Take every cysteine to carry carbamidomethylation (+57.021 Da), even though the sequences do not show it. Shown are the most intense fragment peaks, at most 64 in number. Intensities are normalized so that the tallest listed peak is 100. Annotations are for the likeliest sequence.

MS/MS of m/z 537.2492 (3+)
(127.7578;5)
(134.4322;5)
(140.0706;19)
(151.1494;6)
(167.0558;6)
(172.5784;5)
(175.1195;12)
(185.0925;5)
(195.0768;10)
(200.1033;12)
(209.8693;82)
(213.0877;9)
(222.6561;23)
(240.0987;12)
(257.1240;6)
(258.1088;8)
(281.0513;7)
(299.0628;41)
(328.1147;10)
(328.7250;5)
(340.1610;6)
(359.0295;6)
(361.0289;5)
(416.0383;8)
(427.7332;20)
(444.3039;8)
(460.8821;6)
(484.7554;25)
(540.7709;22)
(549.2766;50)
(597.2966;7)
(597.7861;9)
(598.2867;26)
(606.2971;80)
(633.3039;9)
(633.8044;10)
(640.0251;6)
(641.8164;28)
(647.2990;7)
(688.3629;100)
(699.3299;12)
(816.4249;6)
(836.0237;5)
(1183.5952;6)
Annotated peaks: 175.1195: y1+ | 185.0925: a2+ | 195.0768: b2-H2O+ | 213.0877: b2+ | 222.6561: y3++ | 328.1147: b3+ | 427.7332: y7++ | 444.3039: y3+ | 484.7554: y8++ | 549.2766: y9++ | 597.2966: y10-H2O++ | 597.7861: y10-NH3++ | 606.2971: y10++ | 633.3039: y11-NH3++ | 633.8044: y11-NH3++ M+1 | 641.8164: y11++ | 699.3299: y12++
Putative peptide: [Gln->pyro-Glu]-QTDANENSAHDIRR
Confidence: 99%
Modified residues: cyclisation to pyroglutamate on the N-terminus; Elemental formula: C63H100N24O26; Precursor mass error: +1.1 ppm; Bonds covered: 8 of 13; Protein: Phycobilisome 8.9 kDa linker polypeptide, phycocyanin-associated, rod (cpcD, P73202); Taxon: Synechocystis sp.; Order not shown by the fragments: Q1-T2, S8-D11, I12-R13

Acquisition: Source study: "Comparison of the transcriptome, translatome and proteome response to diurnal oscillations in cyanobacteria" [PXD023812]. Source organism: Synechocystis sp. PCC 6803 substr. GT-I. Sample conditions: strain: PCC 6803 substrain GT-I; material: cells; medium: BG-11; setting: turbidostat photobioreactor, artificial day-night light regime, 7% CO2. Digestion: trypsin. Instrument used: Q Exactive HF. Fragmentation used: HCD.